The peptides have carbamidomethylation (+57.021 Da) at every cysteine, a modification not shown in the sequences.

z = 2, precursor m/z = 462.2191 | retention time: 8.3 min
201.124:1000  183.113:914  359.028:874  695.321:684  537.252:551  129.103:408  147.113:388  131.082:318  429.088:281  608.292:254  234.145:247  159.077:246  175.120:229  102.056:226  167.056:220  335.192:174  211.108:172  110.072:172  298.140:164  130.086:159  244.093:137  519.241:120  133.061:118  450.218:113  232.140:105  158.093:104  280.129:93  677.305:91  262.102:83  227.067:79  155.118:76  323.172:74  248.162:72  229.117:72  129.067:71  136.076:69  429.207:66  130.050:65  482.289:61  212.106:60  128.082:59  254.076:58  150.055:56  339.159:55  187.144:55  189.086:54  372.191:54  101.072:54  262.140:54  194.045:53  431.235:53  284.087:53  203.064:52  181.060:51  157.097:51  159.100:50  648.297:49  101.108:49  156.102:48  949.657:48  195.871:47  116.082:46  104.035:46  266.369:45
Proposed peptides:
1) EVSASDTSK - 99%
Chemical formula: C36H62N10O18; Calculated mass: 922.4244 Da; Bonds covered: 7 of 8; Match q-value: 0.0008; Measured neutral mass: 922.424 Da
Identified fragments:
| m/z | ion |
|---|---|
| 101.108 | imm(K) |
| 102.056 | a1 |
| 129.103 | y1-18 |
| 130.086 | y1-17 |
| 131.082 | int. SA-28 |
| 147.113 | y1 |
| 159.077 | int. SA |
| 189.086 | int. TS |
| 201.124 | a2 |
| 203.064 | int. SD |
| 211.108 | b2-18 |
| 229.117 | b2 |
| 234.145 | y2 |
| 298.140 | b3-18 |
| 335.192 | y3 |
| 339.159 | y7-18^2+ |
| 450.218 | y4 |
| 519.241 | y5-18 |
| 537.252 | y5 |
| 608.292 | y6 |
| 677.305 | y7-18 |
| 695.321 | y7 |

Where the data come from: The proteins underwent trypsin digestion. Fragmentation was carried out by HCD, with Q Exactive HF as the instrument.